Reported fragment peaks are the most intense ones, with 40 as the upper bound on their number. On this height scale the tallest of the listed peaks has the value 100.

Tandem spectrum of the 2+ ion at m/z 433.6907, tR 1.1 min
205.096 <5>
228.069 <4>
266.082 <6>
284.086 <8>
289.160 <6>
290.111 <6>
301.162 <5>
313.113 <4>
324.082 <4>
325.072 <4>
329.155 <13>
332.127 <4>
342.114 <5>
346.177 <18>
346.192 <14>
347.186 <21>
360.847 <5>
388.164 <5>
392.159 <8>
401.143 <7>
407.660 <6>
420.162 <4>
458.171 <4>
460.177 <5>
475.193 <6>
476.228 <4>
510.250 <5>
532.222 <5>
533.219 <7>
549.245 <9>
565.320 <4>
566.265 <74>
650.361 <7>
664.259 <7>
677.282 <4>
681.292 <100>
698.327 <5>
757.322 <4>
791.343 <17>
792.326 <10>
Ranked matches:
* GQDGYGNR (confidence 98%)
Modifications: none | Chemical formula: C34H51N13O14 | Theoretical neutral mass: 865.3678 Da | Mass error: -1.1 ppm | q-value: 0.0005 | Taxon: Caulobacter vibrioides | Neutral mass: 865.367 Da
Peaks accounted for:
mz,ion
289.160,y2 +NR
346.177,y3 +G
566.265,y5 +GY
681.292,y6 +D
329.155,y3-NH3
549.245,y5-NH3
664.259,y6-NH3
791.343,y7-H2O
792.326,y7-NH3
284.086,b3-NH3
392.159,internal-GYGN

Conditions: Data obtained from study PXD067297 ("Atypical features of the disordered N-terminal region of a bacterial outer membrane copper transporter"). The sample was prepared from Caulobacter vibrioides NA1000. Proteolysis was carried out with trypsin. The mass spectrometer was timsTOF Pro.